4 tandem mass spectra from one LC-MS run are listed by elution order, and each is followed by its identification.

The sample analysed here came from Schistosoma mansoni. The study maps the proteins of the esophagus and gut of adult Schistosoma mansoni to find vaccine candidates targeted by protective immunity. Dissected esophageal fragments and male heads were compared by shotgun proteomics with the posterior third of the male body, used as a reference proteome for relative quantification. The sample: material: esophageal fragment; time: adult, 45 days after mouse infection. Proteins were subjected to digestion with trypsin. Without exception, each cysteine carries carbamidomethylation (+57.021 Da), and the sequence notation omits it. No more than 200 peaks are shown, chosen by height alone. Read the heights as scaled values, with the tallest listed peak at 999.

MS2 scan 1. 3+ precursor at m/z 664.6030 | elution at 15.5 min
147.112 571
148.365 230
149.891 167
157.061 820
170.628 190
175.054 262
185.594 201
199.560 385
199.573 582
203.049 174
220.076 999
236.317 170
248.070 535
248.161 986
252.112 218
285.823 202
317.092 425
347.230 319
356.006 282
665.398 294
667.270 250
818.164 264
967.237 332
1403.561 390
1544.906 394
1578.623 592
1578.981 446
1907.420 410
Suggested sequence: CSSEEENHEQENGDVTK
How sure: good
Observed mass: 1990.787 Da
Residues whose order the peaks leave open: C1-S2, S3-D14
Ion assignments: {"147.112": "y1", "248.161": "y2", "347.230": "y3", "248.070": "b2", "317.092": "b3-H2O", "220.076": "a2"}

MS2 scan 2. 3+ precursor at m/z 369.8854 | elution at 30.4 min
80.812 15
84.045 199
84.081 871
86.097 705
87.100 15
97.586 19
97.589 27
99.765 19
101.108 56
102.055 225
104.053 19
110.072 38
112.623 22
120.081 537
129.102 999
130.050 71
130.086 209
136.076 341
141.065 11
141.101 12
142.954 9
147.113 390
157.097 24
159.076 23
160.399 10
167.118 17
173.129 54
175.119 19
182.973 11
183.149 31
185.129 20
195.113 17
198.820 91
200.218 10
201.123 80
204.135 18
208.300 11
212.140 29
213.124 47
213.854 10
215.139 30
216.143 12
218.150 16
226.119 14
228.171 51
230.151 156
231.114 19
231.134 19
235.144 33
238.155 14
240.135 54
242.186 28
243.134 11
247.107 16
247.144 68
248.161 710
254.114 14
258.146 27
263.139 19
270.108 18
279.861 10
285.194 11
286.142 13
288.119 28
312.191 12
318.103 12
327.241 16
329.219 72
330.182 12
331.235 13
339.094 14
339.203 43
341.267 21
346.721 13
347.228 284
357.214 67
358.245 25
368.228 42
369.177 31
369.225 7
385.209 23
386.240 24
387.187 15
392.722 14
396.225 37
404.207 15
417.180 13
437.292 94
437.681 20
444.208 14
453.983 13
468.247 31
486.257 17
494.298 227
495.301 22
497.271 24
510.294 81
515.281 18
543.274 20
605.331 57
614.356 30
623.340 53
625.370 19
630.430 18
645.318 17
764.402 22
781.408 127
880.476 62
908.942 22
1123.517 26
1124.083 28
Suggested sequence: VKVGTEFVTK
How sure: firm
Observed mass: 1106.634 Da
Residues whose order the peaks leave open: V1-K2, G4-T5
Ion assignments: {"147.113": "y1", "248.161": "y2", "347.228": "y3", "494.298": "y4", "623.340": "y5", "781.408": "y7", "880.476": "y8", "228.171": "b2", "327.241": "b3", "614.356": "b6", "129.102": "y1-H2O", "130.086": "y1-NH3", "230.151": "y2-H2O", "231.134": "y2-NH3", "329.219": "y3-H2O", "605.331": "y5-H2O", "240.135": "int. VGT-H2O", "258.146": "int. VGT", "270.108": "int. GTE-H2O", "285.194": "int. KVG", "288.119": "int. GTE", "386.240": "int. KVGT", "387.187": "int. VGTE", "84.045": "imm(E-H2O)", "84.081": "imm(K-NH3)", "101.108": "imm(K)", "102.055": "imm(E)", "120.081": "imm(F)", "495.301": "y4 13C"}

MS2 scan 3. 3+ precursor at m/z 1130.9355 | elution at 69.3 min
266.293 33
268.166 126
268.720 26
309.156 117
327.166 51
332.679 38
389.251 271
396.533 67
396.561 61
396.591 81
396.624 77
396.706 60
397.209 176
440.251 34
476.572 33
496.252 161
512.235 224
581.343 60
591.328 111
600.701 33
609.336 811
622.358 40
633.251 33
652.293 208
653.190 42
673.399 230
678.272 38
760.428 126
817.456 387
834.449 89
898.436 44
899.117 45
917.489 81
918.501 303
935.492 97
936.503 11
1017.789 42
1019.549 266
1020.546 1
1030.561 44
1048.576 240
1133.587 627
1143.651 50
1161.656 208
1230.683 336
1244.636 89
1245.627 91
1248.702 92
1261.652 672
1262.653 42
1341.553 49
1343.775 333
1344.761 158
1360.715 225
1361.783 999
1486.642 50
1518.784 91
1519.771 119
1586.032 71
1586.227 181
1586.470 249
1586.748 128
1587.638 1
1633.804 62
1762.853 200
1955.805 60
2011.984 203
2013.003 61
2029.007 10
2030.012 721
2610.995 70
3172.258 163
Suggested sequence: HTTGVLPQTLLSLPGLEDGTVQNTTGSGNITIR
How sure: firm
Observed mass: 3389.785 Da
Residues whose order the peaks leave open: H1-V5, P7-Q8, P14-L16, G19-T20, G28-I30, T31-R33
Ion assignments: {"389.251": "y3", "673.399": "y6", "760.428": "y7", "817.456": "y8", "918.501": "y9", "1019.549": "y10", "1133.587": "y11", "1261.652": "y12", "1360.715": "y13", "1518.784": "y15", "1633.804": "y16", "1762.853": "y17", "2030.012": "y20", "496.252": "b5", "609.336": "b6", "834.449": "b8", "935.492": "b9", "1048.576": "b10", "1161.656": "b11", "581.343": "b11++", "1248.702": "b12", "1361.783": "b13", "1244.636": "y12-NH3", "2011.984": "y20-H2O", "591.328": "b6-H2O", "917.489": "b9-H2O", "1030.561": "b10-H2O", "1143.651": "b11-H2O", "1230.683": "b12-H2O", "1343.775": "b13-H2O", "1344.761": "b13-NH3", "268.166": "int. LPG", "309.156": "int. PQT-H2O", "327.166": "int. PQT", "397.209": "int. PGLE", "440.251": "int. LPQT", "512.235": "int. PGLED", "936.503": "b9 13C", "1020.546": "y10 13C", "1262.653": "y12 13C", "2013.003": "y20-H2O 13C"}

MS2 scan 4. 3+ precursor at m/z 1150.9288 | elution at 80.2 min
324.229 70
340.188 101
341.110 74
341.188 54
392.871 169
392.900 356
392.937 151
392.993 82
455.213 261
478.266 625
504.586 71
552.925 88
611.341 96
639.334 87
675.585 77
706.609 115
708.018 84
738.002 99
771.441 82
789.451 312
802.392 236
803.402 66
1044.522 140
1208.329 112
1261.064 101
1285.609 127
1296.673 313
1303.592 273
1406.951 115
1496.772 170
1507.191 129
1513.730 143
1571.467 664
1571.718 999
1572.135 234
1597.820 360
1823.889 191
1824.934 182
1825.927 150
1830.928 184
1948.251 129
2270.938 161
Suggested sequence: LPIEDAYLEGSDPILNLTSLANANHPTLPFSK
How sure: good
Observed mass: 3449.765 Da
Residues whose order the peaks leave open: L1-I3, E4-A6, L8-E9, G10-D12, P13-I14, N16-L17, S19-L20, A21-H25, P26-L28, P29-K32
Ion assignments: {"478.266": "y4", "789.451": "y7", "1296.673": "y12", "1496.772": "y14", "1597.820": "y15", "1824.934": "y17", "324.229": "b3", "639.334": "b6", "802.392": "b7", "1044.522": "b9", "1303.592": "b12", "1513.730": "b14", "771.441": "y7-H2O", "1285.609": "b12-H2O", "611.341": "a6", "340.188": "int. PIE", "455.213": "int. PIED", "803.402": "b7 13C", "1825.927": "y17 13C"}